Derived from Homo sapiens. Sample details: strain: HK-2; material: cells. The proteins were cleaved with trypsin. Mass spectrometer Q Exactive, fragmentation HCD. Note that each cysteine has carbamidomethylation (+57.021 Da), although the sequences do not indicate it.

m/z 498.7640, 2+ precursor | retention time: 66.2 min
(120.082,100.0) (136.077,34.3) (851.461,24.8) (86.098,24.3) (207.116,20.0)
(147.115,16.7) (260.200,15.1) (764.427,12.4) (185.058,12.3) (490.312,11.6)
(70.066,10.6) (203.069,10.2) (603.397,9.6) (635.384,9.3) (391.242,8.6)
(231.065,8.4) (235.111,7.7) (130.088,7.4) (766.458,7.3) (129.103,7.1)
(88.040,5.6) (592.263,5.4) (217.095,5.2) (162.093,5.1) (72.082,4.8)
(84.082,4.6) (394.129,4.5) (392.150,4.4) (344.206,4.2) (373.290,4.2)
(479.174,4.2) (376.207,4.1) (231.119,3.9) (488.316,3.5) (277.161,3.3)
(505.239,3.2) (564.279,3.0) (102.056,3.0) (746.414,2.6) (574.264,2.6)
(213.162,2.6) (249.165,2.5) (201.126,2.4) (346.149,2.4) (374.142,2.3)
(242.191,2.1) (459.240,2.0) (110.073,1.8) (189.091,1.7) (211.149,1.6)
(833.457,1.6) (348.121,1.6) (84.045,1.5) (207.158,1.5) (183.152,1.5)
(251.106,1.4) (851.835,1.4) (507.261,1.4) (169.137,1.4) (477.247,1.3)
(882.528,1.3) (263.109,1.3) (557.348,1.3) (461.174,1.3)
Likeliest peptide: DDYLVMLK [99%]
PTMs: none; Theoretical neutral mass: 995.4998 Da; Precursor mass error: +13.7 ppm; Cleavages seen: 6 of 7; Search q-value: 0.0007; Protein match: RNA transcription, translation and transport factor protein (RTRAF, Q9Y224); Protein positions: 147-154; Neutral mass: 995.513 Da; Peptide ends: one end was not made by the enzyme
Marked peaks:
(120.082,100.0)[n/a] (136.077,34.3)[imm(Y)] (851.461,24.8)[n/a] (86.098,24.3)[imm(L/I)] (207.116,20.0)[n/a]
(147.115,16.7)[y1] (260.200,15.1)[y2] (764.427,12.4)[n/a] (185.058,12.3)[n/a] (490.312,11.6)[y4]
(70.066,10.6)[n/a] (203.069,10.2)[a2] (603.397,9.6)[y5] (635.384,9.3)[n/a] (391.242,8.6)[y3]
(231.065,8.4)[b2] (235.111,7.7)[n/a] (130.088,7.4)[y1-NH3] (766.458,7.3)[y6] (129.103,7.1)[y1-H2O]
(88.040,5.6)[a1] (592.263,5.4)[n/a] (217.095,5.2)[n/a] (162.093,5.1)[n/a] (72.082,4.8)[imm(V)]
(84.082,4.6)[imm(K-NH3)] (394.129,4.5)[b3] (392.150,4.4)[n/a] (344.206,4.2)[LVM internal] (373.290,4.2)[n/a]
(479.174,4.2)[n/a] (376.207,4.1)[n/a] (231.119,3.9)[n/a] (488.316,3.5)[n/a] (277.161,3.3)[n/a]
(505.239,3.2)[n/a] (564.279,3.0)[n/a] (102.056,3.0)[n/a] (746.414,2.6)[n/a] (574.264,2.6)[n/a]
(213.162,2.6)[n/a] (249.165,2.5)[n/a] (201.126,2.4)[n/a] (346.149,2.4)[n/a] (374.142,2.3)[n/a]
(242.191,2.1)[y2-H2O] (459.240,2.0)[n/a] (110.073,1.8)[n/a] (189.091,1.7)[n/a] (211.149,1.6)[n/a]
(833.457,1.6)[n/a] (348.121,1.6)[n/a] (84.045,1.5)[n/a] (207.158,1.5)[n/a] (183.152,1.5)[n/a]
(251.106,1.4)[n/a] (851.835,1.4)[n/a] (507.261,1.4)[n/a] (169.137,1.4)[n/a] (477.247,1.3)[n/a]
(882.528,1.3)[n/a] (263.109,1.3)[n/a] (557.348,1.3)[n/a] (461.174,1.3)[n/a]